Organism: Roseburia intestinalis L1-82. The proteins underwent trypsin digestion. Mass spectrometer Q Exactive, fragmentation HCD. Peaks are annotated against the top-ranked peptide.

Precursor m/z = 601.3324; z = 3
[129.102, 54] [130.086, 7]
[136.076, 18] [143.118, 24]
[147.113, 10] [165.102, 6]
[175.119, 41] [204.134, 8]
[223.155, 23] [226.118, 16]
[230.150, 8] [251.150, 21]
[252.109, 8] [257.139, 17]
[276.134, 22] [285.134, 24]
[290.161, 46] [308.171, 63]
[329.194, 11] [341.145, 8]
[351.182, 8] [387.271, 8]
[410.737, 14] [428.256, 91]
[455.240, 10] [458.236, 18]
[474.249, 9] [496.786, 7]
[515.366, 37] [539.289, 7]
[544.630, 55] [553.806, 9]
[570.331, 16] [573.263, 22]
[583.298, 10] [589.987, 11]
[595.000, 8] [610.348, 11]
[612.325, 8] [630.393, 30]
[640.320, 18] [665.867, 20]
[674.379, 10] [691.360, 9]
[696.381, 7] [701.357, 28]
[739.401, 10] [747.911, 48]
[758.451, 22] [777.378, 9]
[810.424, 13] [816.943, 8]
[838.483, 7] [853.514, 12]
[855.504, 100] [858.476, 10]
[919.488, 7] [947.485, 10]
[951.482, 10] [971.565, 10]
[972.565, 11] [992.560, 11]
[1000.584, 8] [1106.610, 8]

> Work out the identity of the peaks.
143.12 (a2) | 175.12 (y1) | 223.16 (int LH-CO) | 226.12 (int PQ) | 251.15 (int LH) | 252.11 (int NH) | 257.14 (int HF-CO) | 276.13 (int FQ) | 285.13 (int HF) | 290.16 (b3-H2O) | 308.17 (b3) | 341.15 (int PQD) | 387.27 (y3) | 428.26 (y7++) | 455.24 (b4) | 474.25 (b8++) | 496.79 (y8++) | 515.37 (y4) | 544.63 (y13+++) | 553.81 (y9++) | 583.30 (b5) | 610.35 (y10++) | 630.39 (y5) | 665.87 (y11-NH3++) | 674.38 (y11++) | 696.38 (b6) | 739.40 (y12-NH3++) | 747.91 (y12++) | 758.45 (y6) | 810.42 (b7) | 838.48 (y7-NH3) | 855.50 (y7) | 919.49 (a8) | 947.49 (b8) | 992.56 (y8) | 1106.61 (y9)

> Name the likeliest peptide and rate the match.
GLHFQINHPQDKLVR - confident